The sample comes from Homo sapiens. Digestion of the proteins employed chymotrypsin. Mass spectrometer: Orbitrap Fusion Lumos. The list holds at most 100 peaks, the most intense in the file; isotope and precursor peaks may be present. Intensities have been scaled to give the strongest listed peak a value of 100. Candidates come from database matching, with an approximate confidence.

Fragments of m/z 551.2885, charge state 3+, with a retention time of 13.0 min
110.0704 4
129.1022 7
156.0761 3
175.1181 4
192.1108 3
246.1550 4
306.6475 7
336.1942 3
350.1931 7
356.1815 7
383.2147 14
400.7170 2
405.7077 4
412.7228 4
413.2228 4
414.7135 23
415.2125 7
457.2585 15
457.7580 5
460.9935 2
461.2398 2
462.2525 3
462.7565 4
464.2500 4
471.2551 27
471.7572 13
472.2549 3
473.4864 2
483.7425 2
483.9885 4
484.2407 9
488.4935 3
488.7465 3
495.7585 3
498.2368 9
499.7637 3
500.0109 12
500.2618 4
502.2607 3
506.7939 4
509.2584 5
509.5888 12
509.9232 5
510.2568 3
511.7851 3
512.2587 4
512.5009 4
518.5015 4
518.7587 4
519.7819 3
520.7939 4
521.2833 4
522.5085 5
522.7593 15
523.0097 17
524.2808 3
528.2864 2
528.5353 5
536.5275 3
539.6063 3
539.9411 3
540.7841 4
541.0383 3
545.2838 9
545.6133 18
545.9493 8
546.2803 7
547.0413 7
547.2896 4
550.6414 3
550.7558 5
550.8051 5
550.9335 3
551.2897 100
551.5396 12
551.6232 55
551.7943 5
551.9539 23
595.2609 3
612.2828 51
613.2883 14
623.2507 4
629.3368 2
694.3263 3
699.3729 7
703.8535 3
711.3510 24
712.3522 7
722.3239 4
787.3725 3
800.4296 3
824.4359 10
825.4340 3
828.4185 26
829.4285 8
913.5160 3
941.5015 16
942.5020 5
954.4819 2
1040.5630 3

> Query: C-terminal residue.
R, arginine.

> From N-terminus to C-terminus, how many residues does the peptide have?
The peptide is 14 residues long.

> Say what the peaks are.
551.2897	prec+++
551.6232	prec+++ isotope
612.2828	y(5)+
471.2551	b(8)++
828.4185	b(7)+
711.3510	y(6)+
551.9539	prec+++ 2nd isotope
414.7135	b(7)++
545.6133	prec-NH3+++
941.5015	b(8)+
383.2147	y(3)+
613.2883	y(5)+ isotope
471.7572	b(8)++ isotope
824.4359	y(7)+
545.2838	prec-H2O+++
498.2368	y(4)+
829.4285	b(7)+ isotope
545.9493	prec-NH3+++ isotope
356.1815	y(6)++
712.3522	y(6)+ isotope
546.2803	prec-NH3+++ 2nd isotope
699.3729	b(6)+
415.2125	b(7)++ isotope
306.6475	y(5)++
350.1931	b(6)++
942.5020	b(8)+ isotope
405.7077	b(7)-H2O++
520.7939	b(9)++
412.7228	y(7)++
246.1550	y(2)+
110.0704	imm H
175.1181	y(1)+
413.2228	y(7)++ isotope
694.3263	y(6)-NH3+
192.1108	y(3)++
472.2549	b(8)++ 2nd isotope
462.2525	b(8)-H2O++
595.2609	y(5)-NH3+
825.4340	y(7)+ isotope
1040.5630	b(9)+
800.4296	a(7)+
703.8535	b(12)++
511.7851	b(9)-H2O++

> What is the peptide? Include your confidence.
KRTSPEELVNDHAR (0.99)

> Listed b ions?
b6, b7, b8, b9 and b12.

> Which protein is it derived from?
Sperm protein associated with the nucleus on the X chromosome C (SPANXC, Q9NY87), residues 60 to 73; number of other genes with the same peptide: 1.

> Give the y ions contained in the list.
y1, y2, y3, y4, y5, y6 and y7.

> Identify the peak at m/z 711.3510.
mz=711.3510; ion=y(6)+; description=the last 6 residues (VNDHAR), charge 1+